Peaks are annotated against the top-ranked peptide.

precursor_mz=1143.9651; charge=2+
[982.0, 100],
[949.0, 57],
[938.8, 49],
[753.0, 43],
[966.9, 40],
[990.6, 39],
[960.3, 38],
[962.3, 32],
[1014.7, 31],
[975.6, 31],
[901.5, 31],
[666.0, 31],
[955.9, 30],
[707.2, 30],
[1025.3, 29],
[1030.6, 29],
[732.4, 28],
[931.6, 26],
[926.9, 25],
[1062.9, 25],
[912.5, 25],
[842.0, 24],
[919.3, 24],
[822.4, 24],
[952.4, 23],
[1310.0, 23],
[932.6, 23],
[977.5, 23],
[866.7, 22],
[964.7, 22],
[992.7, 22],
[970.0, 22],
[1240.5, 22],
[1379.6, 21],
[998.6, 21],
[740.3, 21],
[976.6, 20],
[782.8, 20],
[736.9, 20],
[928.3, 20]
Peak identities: 707.2 = a6+, 822.4 = b7+, 960.3 = y8+
Top candidate: VEYDDISSDSDTFSDDMAFK
Certainty: 0.60
Next best: something else (prob. 0.40)

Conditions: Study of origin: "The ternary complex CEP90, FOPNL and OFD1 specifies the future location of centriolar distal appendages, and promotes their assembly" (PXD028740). The sample under study is from Homo sapiens. Experimental condition: strain: HEK293 Flp-In T-REx; material: centrosome-nucleus complexes; extract: streptavidin pull-down (BioID). enzyme=trypsin. For these measurements the instrument was Orbitrap Fusion and fragmentation was done by CID. Fragments were measured at unit resolution, so match them within 0.5 m/z.